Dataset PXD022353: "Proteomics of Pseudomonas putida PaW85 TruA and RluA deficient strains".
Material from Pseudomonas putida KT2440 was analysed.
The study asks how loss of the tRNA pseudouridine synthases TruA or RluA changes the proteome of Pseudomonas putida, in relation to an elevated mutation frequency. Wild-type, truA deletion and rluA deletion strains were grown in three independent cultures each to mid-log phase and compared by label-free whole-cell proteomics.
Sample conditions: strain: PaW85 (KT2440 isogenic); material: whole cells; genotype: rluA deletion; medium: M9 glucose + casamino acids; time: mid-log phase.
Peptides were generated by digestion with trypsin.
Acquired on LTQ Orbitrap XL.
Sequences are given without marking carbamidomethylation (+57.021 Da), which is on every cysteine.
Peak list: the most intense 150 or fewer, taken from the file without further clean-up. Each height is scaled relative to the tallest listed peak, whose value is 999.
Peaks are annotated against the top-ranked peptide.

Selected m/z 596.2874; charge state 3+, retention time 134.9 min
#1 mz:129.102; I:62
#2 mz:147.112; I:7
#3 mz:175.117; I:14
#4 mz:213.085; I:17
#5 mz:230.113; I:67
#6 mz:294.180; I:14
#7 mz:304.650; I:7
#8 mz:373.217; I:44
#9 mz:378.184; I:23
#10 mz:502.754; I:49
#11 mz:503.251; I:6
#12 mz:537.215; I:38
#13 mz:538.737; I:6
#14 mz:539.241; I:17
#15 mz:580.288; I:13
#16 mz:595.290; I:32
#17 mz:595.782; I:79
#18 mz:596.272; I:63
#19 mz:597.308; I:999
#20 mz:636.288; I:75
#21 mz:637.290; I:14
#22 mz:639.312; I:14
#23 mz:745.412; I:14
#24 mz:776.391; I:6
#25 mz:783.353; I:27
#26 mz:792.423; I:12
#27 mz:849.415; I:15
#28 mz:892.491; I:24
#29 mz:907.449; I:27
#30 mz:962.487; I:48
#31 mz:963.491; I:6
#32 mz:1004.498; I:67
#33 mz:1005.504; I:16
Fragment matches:
129.102	y1-H2O
147.112	y1
213.085	PD internal
294.180	y2
502.754	y8 2+
503.251	y8 2+ M+1
537.215	b4
636.288	b5
637.290	b5 M+1
783.353	b6
792.423	y6
907.449	y7
1004.498	y8
1005.504	y8 M+1
Candidate sequences:
#1 FHHDVFPDQQELFK | 0.99
Theoretical neutral mass: 1785.8475 Da
Matched intensity: 22%
Bonds covered: 7 of 13
Order taken from the database: F1-D4, Q9-L12